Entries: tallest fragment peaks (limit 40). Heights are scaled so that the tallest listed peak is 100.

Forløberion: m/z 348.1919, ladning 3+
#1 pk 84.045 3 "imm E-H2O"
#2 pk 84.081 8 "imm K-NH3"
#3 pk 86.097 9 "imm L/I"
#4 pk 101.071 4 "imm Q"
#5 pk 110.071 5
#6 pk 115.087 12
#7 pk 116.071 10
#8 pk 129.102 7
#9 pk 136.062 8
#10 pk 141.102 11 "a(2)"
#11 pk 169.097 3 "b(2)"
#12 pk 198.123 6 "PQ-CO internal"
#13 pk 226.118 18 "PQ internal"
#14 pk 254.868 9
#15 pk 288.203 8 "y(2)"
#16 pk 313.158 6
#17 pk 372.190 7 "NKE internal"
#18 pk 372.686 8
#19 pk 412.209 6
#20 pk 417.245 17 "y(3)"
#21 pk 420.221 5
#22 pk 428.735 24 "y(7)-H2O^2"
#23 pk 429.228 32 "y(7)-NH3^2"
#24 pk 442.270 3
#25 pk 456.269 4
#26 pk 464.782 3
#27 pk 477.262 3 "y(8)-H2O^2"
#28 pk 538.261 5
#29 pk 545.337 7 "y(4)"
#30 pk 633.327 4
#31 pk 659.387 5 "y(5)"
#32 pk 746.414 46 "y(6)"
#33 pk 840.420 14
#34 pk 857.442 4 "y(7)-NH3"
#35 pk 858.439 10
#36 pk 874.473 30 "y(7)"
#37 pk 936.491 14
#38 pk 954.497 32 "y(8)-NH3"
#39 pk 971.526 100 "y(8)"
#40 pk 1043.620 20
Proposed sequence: APQSNKERL
Confidence in the match: high, 99%
Modifications: none
Elemental formula: C43H75N15O15
Calculated mass: 1041.5567 Da
Bonds covered: 7 of 8
Protein match: Nuclear pore complex protein Nup93 (NUP93, Q8N1F7)
Protein positions: 655-663
Observed mass: 1041.554 Da

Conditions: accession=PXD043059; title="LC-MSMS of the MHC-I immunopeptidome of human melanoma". The origin of the sample is Homo sapiens. Sample details: extract: MHC class I immunoprecipitated peptides. No protease step here; the peptides were measured undigested. The measurements were made on orbitrap.